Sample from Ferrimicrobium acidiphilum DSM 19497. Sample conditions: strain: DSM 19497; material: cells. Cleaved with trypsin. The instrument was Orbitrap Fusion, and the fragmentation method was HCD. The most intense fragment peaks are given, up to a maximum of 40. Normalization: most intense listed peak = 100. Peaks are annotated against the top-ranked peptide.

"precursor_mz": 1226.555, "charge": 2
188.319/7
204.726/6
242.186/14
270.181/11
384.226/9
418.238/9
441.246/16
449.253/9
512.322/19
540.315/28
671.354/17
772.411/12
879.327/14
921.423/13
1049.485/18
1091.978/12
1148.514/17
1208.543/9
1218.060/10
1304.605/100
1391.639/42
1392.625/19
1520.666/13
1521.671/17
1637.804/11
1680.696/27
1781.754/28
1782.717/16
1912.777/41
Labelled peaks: 242.19 a(2); 270.18 b(2); 384.23 b(3); 418.24 y(4); 441.25 b(4); 512.32 a(5); 540.32 b(5); 671.35 b(6); 772.41 b(7); 921.42 y(9); 1049.49 y(11); 1091.98 y(22)(2+); 1148.51 b(10); 1218.06 precursor-NH3(2+); 1304.61 y(14); 1391.64 y(15); 1520.67 y(16); 1521.67 y(16) M+1; 1680.70 y(17); 1781.75 y(18); 1912.78 y(19)
Suggested sequence: (cam)-LVNGVMTC(cam)ESPGTGATNC(cam)GAGVSR (prob. 75%) or something else (prob. 25%)
Measured neutral mass: 2451.095 Da